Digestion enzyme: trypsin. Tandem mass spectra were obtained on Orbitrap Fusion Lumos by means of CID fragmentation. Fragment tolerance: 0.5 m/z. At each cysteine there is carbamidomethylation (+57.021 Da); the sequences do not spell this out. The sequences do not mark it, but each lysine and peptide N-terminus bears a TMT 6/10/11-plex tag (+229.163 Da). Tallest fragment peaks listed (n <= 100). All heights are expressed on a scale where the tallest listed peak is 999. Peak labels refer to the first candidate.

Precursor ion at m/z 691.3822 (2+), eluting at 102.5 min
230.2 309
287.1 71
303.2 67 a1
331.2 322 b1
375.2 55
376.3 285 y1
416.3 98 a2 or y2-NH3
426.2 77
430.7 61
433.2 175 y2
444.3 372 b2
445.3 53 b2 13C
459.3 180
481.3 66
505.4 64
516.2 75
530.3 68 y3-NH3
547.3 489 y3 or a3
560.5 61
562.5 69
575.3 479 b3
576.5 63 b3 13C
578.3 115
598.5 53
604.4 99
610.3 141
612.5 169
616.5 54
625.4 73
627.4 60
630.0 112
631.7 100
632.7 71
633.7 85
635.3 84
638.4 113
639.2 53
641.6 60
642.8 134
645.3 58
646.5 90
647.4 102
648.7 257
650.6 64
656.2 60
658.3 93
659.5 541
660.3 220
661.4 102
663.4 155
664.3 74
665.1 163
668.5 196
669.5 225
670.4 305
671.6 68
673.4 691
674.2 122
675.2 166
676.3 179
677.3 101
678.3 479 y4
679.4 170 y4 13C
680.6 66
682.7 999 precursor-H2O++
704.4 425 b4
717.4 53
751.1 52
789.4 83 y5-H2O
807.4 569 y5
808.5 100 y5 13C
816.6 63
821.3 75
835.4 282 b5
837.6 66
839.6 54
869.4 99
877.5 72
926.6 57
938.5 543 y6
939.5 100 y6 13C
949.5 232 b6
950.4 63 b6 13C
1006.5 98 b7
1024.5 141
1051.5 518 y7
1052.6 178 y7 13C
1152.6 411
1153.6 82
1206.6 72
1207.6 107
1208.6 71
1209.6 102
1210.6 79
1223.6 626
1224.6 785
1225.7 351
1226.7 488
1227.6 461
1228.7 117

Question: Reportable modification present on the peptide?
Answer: No reportable modification.

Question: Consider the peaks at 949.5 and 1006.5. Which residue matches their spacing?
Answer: The two peaks differ by 57.0; this matches glycine (G), residue mass 57.0.

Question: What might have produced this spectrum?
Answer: TLMEMNGK (firm)

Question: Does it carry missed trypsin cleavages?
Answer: No, none.

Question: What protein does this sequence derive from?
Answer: Serine/threonine-protein phosphatase 2A 56 kDa regulatory subunit alpha isoform (Ppp2r5a, Q6PD03), residues 421 to 428.